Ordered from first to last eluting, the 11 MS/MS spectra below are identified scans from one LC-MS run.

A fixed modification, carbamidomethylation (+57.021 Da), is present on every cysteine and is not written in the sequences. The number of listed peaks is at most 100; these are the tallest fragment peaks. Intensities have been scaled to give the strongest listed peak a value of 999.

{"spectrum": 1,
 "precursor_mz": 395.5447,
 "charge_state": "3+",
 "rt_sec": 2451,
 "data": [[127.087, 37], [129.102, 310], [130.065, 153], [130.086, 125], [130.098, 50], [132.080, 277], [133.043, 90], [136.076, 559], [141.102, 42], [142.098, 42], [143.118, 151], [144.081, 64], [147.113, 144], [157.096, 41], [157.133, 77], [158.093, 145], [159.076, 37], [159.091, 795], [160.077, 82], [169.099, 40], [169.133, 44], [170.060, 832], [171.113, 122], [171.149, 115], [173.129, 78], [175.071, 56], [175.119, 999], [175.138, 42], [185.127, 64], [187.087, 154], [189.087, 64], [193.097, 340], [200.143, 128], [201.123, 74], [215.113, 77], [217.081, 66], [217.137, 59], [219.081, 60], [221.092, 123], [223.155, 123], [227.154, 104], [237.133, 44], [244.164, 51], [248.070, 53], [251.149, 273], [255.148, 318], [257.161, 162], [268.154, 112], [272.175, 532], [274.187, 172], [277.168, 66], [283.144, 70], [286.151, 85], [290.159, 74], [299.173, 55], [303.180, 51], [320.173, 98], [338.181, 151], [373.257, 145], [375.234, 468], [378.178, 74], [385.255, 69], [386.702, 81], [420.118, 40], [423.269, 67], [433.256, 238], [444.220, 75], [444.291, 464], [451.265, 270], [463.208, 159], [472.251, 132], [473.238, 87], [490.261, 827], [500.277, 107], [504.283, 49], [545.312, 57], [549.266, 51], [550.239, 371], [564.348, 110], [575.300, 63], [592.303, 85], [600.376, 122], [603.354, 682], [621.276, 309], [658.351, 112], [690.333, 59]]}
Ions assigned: [(133.043, "C(cam) immonium"), (158.093, "y1-NH3+"), (175.119, "y1+"), (223.155, "a2+"), (251.149, "b2+"), (286.151, "y2-NH3+"), (303.180, "y2+"), (320.173, "b3-H2O+"), (338.181, "b3+"), (423.269, "a4+"), (433.256, "b4-H2O+"), (451.265, "b4+"), (463.208, "y3+"), (550.239, "y4+"), (564.348, "b5+"), (621.276, "y5+")]
Top candidate: HLSLLASCQR
Est. probability: 0.99
Explained intensity: 24% | Species: Cupriavidus metallidurans | Precursor neutral mass: 1183.612 Da | Order taken from the database: H1-L2

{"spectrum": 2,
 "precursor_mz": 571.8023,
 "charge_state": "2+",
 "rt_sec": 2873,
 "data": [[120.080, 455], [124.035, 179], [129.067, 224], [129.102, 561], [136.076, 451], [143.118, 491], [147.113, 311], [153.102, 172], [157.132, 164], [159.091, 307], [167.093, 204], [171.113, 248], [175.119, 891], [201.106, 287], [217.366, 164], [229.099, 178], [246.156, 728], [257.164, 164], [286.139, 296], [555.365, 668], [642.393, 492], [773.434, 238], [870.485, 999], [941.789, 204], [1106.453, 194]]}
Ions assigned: [(129.067, "b2+"), (175.119, "y1+"), (201.106, "internal PM-CO"), (229.099, "internal PM"), (246.156, "y2+"), (555.365, "y5+"), (642.393, "y6+"), (773.434, "y7+"), (870.485, "y8+")]
Top candidate: AGGSPMSPVIAR
Est. probability: 0.99
Explained intensity: 51% | Species: Cupriavidus metallidurans | Precursor neutral mass: 1141.590 Da | Order taken from the database: A1-G2, G3-S4, P8-I10

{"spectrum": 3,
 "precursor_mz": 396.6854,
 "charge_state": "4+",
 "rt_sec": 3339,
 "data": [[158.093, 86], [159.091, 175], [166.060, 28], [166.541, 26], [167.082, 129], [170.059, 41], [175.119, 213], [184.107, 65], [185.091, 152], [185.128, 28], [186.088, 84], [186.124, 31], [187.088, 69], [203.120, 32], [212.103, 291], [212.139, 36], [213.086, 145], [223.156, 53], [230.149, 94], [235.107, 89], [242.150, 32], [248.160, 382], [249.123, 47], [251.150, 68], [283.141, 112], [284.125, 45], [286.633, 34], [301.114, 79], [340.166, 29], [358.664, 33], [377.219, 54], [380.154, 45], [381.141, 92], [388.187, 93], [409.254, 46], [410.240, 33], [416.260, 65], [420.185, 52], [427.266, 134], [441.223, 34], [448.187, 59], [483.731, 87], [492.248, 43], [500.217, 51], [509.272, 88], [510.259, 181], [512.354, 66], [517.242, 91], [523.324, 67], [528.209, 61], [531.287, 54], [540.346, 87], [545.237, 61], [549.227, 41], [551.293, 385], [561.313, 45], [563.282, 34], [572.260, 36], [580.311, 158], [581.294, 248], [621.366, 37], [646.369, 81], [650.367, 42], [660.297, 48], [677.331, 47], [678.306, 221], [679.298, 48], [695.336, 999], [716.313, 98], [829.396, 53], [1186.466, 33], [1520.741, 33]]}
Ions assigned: [(158.093, "y1-NH3+"), (159.091, "W immonium"), (175.119, "y1+"), (286.633, "y4++"), (358.664, "y6++"), (441.223, "y3+"), (483.731, "y8++"), (572.260, "y4+"), (716.313, "y6+"), (829.396, "y7+")]
Top candidate: TGCWIHLGSMHER
Est. probability: 0.90
Explained intensity: 12% | Species: Cupriavidus metallidurans | Precursor neutral mass: 1582.712 Da | Order taken from the database: T1-I5, G8-S9, H11-E12

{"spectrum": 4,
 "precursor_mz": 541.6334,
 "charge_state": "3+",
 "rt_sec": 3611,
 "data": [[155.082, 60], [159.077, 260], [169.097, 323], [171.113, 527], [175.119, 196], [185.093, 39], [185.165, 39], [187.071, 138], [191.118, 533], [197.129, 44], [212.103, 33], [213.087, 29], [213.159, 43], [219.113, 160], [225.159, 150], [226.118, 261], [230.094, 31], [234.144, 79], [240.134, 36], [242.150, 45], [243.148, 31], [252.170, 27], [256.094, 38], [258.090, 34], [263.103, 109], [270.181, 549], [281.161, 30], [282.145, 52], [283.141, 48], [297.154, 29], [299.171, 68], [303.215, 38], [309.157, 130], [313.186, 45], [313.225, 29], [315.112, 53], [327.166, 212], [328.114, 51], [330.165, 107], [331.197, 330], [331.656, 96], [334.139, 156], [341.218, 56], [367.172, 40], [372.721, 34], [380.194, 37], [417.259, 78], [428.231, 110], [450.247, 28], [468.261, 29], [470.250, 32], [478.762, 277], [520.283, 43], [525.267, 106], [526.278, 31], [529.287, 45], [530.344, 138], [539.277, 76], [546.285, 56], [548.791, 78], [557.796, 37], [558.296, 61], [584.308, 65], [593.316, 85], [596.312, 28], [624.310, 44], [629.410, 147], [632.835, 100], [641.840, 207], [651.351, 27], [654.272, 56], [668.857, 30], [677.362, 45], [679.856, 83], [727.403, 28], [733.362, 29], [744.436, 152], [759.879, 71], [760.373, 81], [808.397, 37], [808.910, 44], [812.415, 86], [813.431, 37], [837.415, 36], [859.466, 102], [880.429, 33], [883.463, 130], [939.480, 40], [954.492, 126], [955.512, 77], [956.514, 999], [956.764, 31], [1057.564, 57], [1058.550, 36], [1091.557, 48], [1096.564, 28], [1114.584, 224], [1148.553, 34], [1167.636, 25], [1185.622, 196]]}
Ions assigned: [(171.113, "b2+"), (175.119, "y1+"), (252.170, "b3-H2O+"), (270.181, "b3+"), (313.225, "a4+"), (341.218, "b4+"), (584.308, "b6+"), (632.835, "y12-H2O++"), (641.840, "y12++"), (677.362, "y13++"), (1167.636, "y11+")]
Top candidate: VAVADQLGGDKPSPLR
Est. probability: 0.90
Explained intensity: 18% | Species: Cupriavidus metallidurans | Precursor neutral mass: 1621.878 Da | Order taken from the database: V1-A2, L7-L15
Further peaks fit a co-eluting peptide: AFDASGPCGPLHAASSIGHPSK (4+, m/z 541.76): b2+ 219.113, y2+ 234.144, y3+ 331.197, b3+ 334.139, y9+ 883.463, y11+ 1091.557

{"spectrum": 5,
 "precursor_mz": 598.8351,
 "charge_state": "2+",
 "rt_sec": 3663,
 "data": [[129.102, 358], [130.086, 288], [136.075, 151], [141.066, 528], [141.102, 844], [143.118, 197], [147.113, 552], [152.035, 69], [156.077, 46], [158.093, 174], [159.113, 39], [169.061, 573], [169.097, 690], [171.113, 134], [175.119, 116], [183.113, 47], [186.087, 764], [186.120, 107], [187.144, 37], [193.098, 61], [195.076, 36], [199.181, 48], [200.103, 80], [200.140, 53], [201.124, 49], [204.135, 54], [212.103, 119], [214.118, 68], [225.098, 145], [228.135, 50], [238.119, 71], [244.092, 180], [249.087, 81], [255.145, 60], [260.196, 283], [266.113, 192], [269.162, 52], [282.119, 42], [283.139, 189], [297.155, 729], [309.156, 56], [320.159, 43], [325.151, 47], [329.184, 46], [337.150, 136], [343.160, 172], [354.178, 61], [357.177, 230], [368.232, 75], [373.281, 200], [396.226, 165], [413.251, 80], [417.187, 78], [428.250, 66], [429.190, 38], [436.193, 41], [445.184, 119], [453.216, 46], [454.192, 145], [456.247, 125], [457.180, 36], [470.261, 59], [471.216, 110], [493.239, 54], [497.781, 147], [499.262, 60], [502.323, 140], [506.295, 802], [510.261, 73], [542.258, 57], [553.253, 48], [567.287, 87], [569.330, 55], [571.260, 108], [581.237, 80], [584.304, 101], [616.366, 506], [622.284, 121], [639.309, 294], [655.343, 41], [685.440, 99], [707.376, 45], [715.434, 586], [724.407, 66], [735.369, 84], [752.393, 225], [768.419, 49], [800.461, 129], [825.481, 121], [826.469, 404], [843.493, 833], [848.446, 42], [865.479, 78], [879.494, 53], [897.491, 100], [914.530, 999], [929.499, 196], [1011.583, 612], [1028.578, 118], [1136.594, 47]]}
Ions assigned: [(129.102, "y1-H2O+"), (130.086, "y1-NH3+"), (141.102, "internal PA-CO"), (147.113, "y1+"), (158.093, "a2+"), (169.061, "b2-NH3+"), (169.097, "internal PA"), (186.087, "b2+"), (200.103, "internal AQ"), (200.140, "internal QV-CO"), (212.103, "internal NP"), (214.118, "internal VN"), (228.135, "internal QV"), (244.092, "internal NE"), (255.145, "a3+"), (260.196, "y2+"), (266.113, "b3-NH3+"), (283.139, "b3+"), (297.155, "internal PAQ"), (325.151, "internal VNE-H2O"), (337.150, "b4-NH3+"), (343.160, "internal VNE"), (354.178, "b4+"), (357.177, "internal NEL"), (373.281, "y3+"), (396.226, "internal PAQV"), (456.247, "internal VNEL"), (470.261, "internal NELL"), (497.781, "y9-NH3++"), (502.323, "y4+"), (506.295, "y9++"), (616.366, "y5+"), (639.309, "internal PAQVNE"), (715.434, "y6+"), (825.481, "y7-H2O+"), (826.469, "y7-NH3+"), (843.493, "y7+"), (914.530, "y8+"), (1011.583, "y9+")]
Top candidate: ANPAQVNELLK
Est. probability: 0.99
Explained intensity: 71% | Species: Cupriavidus metallidurans | Precursor neutral mass: 1195.656 Da | Order taken from the database: A1-N2

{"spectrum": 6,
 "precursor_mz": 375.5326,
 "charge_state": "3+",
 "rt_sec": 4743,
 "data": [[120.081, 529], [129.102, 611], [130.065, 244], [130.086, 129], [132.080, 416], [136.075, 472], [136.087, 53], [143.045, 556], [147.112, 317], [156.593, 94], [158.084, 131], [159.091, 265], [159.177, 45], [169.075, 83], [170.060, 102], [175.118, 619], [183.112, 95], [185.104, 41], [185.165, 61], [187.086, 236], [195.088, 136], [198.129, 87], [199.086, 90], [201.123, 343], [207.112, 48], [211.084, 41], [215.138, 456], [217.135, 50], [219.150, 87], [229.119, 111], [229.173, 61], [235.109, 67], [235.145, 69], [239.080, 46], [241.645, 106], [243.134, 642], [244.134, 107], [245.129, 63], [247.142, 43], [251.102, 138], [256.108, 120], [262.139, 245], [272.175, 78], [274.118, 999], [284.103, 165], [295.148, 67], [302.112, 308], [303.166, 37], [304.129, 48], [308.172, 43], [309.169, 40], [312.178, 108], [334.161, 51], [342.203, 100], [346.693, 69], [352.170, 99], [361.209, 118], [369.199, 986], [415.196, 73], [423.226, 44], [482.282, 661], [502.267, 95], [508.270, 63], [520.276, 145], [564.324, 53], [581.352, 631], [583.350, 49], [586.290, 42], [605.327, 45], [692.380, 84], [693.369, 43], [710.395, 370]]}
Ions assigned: [(156.593, "y2++"), (159.091, "W immonium"), (175.118, "y1+"), (185.104, "y3++"), (195.088, "internal GH"), (201.123, "internal EV-CO"), (215.138, "internal IE-CO"), (229.119, "internal EV"), (241.645, "y4++"), (243.134, "internal IE"), (274.118, "a2+"), (284.103, "b2-H2O+"), (295.148, "y2-NH3+"), (302.112, "b2+"), (308.172, "internal IGH"), (312.178, "y2+"), (342.203, "internal IEV"), (346.693, "y6-H2O++"), (352.170, "y3-NH3+"), (369.199, "y3+"), (415.196, "b3+"), (482.282, "y4+"), (564.324, "y5-NH3+"), (581.352, "y5+"), (692.380, "y6-H2O+"), (693.369, "y6-NH3+"), (710.395, "y6+")]
Top candidate: DWIEVIGHR
Est. probability: 0.99
Explained intensity: 55% | Species: Cupriavidus metallidurans | Precursor neutral mass: 1123.576 Da | Order taken from the database: D1-W2

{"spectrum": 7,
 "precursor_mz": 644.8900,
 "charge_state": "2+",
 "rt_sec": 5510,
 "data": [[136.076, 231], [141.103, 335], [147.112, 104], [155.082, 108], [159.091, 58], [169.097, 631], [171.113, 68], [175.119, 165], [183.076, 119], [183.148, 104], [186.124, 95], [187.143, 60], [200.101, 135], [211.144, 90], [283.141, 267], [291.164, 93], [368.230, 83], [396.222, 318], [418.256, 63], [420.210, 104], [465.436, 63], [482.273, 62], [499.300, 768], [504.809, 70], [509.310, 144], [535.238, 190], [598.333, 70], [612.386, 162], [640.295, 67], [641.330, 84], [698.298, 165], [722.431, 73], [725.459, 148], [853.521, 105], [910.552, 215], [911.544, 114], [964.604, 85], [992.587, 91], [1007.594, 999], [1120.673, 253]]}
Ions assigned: [(141.103, "a2+"), (155.082, "internal PG"), (169.097, "b2+"), (171.113, "internal VA"), (175.119, "y1+"), (183.148, "internal PL-CO"), (211.144, "internal PL"), (283.141, "internal PGQ"), (396.222, "internal LPGQ"), (482.273, "y5-NH3+"), (499.300, "y5+"), (509.310, "internal PGQLI"), (612.386, "y6+"), (725.459, "y7+"), (853.521, "y8+"), (910.552, "y9+"), (1007.594, "y10+"), (1120.673, "y11+")]
Top candidate: APLPGQLIPVAGR
Est. probability: 0.99
Explained intensity: 69% | Species: Cupriavidus metallidurans | Precursor neutral mass: 1287.765 Da | Order taken from the database: A1-P2, P9-G12

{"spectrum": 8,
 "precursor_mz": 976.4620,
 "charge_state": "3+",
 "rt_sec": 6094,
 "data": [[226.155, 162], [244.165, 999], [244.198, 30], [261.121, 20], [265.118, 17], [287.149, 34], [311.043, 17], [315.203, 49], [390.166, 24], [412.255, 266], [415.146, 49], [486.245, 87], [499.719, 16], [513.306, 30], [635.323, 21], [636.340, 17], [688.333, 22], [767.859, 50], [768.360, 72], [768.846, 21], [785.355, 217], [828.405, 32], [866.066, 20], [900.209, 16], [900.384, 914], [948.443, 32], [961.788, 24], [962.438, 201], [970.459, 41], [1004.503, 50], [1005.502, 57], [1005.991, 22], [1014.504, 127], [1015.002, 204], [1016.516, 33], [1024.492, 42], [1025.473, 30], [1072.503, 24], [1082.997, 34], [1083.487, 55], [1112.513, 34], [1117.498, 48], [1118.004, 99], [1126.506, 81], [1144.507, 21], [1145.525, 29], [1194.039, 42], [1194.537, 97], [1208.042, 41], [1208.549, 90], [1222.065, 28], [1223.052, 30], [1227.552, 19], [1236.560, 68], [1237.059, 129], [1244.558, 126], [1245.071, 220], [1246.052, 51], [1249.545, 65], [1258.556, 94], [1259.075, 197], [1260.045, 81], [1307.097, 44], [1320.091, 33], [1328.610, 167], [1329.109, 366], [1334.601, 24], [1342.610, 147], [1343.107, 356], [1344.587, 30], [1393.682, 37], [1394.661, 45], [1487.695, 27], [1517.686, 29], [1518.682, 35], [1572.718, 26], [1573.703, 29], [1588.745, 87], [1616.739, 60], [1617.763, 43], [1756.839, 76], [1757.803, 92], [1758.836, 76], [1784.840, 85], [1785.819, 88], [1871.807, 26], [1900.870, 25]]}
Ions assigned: [(226.155, "y2-H2O+"), (244.165, "y2+"), (261.121, "internal PY"), (265.118, "internal YT"), (315.203, "y3+"), (390.166, "internal PYE"), (412.255, "y4+"), (415.146, "internal PSDD"), (486.245, "b4+"), (513.306, "y5+"), (688.333, "y13-H2O++"), (767.859, "b13++"), (768.360, "b13++ 13C"), (785.355, "b7+"), (900.384, "b8+"), (962.438, "b16++"), (970.459, "parent-H2O+++"), (1004.503, "y10+"), (1005.502, "y18-H2O++"), (1005.991, "y18-NH3++"), (1014.504, "y18++"), (1015.002, "y18++ 13C"), (1082.997, "b19++"), (1117.498, "b20-H2O++"), (1118.004, "b20-NH3++"), (1126.506, "b20++"), (1144.507, "b10+"), (1208.042, "b21++"), (1208.549, "b21++ 13C"), (1249.545, "b22-H2O++"), (1258.556, "b22++"), (1307.097, "b23++"), (1342.610, "b24++"), (1343.107, "b24++ 13C"), (1393.682, "y13+"), (1517.686, "b13-NH3+"), (1518.682, "b13-NH3+ 13C")]
Top candidate: [-17.0265]-QAFRPSDDPFFSRPYEPSGSYTPAPK
Est. probability: 0.90
Explained intensity: 62% | Species: Cupriavidus metallidurans | Precursor neutral mass: 2926.364 Da | Order taken from the database: Q1-R4, P5-D7, P9-F10, F11-R13, P14-E16, P17-G19, P25-K26

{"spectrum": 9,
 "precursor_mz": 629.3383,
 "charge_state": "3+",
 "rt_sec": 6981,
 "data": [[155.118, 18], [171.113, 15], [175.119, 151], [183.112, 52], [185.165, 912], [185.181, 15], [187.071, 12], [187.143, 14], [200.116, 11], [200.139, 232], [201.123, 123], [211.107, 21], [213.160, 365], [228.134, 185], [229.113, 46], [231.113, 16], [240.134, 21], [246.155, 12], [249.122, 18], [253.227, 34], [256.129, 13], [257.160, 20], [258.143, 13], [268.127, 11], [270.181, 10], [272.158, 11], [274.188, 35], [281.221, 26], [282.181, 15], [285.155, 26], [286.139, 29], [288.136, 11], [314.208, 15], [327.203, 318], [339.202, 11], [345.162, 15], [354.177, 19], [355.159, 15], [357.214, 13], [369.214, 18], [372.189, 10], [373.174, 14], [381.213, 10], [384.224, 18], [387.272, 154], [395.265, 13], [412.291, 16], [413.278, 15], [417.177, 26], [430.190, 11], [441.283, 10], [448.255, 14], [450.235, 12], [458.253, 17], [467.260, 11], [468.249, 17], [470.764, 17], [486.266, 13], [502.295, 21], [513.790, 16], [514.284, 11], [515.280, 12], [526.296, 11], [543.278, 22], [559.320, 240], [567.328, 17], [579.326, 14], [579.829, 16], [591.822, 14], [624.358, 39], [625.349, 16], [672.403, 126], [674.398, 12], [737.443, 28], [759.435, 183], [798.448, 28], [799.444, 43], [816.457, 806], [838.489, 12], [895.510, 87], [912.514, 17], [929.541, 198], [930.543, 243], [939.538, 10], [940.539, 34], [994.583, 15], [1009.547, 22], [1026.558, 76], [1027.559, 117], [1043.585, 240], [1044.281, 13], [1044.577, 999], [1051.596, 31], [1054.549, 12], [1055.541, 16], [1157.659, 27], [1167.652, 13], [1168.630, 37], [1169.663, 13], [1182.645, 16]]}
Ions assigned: [(175.119, "y1+"), (187.071, "b2+"), (246.155, "y2+"), (417.177, "b4-H2O+"), (448.255, "y9++"), (526.296, "y11++"), (567.328, "y5+"), (591.822, "y12++"), (624.358, "y6+"), (737.443, "y7+"), (838.489, "y8+"), (895.510, "y9+"), (994.583, "y10+"), (1051.596, "y11+"), (1182.645, "y12+")]
Top candidate: ADFTIGVMGVGTLGAHIAR
Est. probability: 0.90
Explained intensity: 7% | Species: Cupriavidus metallidurans | Precursor neutral mass: 1884.993 Da | Order taken from the database: A1-D2, F3-V7, A15-I17

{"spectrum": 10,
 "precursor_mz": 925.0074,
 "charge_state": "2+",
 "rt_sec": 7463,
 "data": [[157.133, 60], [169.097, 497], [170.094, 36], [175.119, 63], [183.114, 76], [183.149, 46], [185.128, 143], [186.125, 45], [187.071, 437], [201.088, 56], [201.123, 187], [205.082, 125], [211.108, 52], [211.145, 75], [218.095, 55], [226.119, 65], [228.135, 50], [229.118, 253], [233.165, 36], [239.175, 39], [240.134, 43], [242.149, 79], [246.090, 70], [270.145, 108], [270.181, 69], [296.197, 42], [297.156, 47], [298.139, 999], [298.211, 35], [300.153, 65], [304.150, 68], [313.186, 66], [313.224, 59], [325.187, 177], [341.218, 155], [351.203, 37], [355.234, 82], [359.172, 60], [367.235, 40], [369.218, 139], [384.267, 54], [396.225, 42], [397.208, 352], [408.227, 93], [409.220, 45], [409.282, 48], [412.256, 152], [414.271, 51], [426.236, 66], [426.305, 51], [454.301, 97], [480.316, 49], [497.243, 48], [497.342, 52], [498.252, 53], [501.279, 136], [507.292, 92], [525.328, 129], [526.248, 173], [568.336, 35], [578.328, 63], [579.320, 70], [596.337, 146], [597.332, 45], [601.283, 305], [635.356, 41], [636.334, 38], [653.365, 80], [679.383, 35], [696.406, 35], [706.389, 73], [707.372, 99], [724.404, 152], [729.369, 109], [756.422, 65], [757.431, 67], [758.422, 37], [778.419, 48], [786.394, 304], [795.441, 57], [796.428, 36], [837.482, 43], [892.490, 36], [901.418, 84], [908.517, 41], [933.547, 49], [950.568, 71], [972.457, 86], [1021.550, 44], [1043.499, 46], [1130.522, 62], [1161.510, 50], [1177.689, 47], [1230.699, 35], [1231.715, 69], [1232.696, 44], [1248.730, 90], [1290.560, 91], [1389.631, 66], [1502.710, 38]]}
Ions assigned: [(157.133, "a2+"), (185.128, "b2+"), (187.071, "y2-H2O+"), (205.082, "y2+"), (298.211, "b3+"), (304.150, "y3+"), (355.234, "b4+"), (426.305, "a5+"), (454.301, "b5+"), (601.283, "y6+"), (933.547, "b10-NH3+"), (950.568, "b10+"), (1177.689, "b13+"), (1231.715, "b14-NH3+"), (1248.730, "b14+")]
Top candidate: LALGVAPLNTVAGAPAEVEG
Est. probability: 0.90
Explained intensity: 18% | Species: Cupriavidus metallidurans | Precursor neutral mass: 1848.000 Da | Order taken from the database: L1-A2, A6-T10, V11-G13, P15-E17, E19-G20

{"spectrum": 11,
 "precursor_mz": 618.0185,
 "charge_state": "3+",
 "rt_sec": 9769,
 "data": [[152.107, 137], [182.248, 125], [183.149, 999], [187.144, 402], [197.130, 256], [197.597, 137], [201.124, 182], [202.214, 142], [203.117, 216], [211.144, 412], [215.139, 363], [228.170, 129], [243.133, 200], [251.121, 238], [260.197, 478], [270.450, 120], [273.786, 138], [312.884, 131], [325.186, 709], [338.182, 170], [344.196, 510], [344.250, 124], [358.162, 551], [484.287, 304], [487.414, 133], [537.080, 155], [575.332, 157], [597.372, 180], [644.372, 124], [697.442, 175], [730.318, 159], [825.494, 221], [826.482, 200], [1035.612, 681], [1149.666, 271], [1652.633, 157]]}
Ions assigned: [(187.144, "a2+"), (197.130, "b2-H2O+"), (215.139, "b2+"), (260.197, "y2+"), (325.186, "internal PIN"), (338.182, "internal ISH"), (344.196, "b3-H2O+"), (484.287, "y4+"), (575.332, "y10++"), (597.372, "y5+"), (825.494, "y7+"), (1035.612, "y9+"), (1149.666, "y10+")]
Top candidate: LTFMPINPLEVISHIK
Est. probability: 0.90
Explained intensity: 48% | Species: Cupriavidus metallidurans | Precursor neutral mass: 1851.034 Da | Order taken from the database: L1-T2, F3-I6, P8-L9, E10-V11, S13-H14, I15-K16

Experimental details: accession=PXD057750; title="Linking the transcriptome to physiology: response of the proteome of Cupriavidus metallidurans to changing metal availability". The sample derives from Cupriavidus metallidurans CH34. Sample conditions: medium: Tris-buffered mineral salt medium with sodium gluconate. The digestion used trypsin. Which instrument and fragmentation? Orbitrap Exploris 480 and HCD.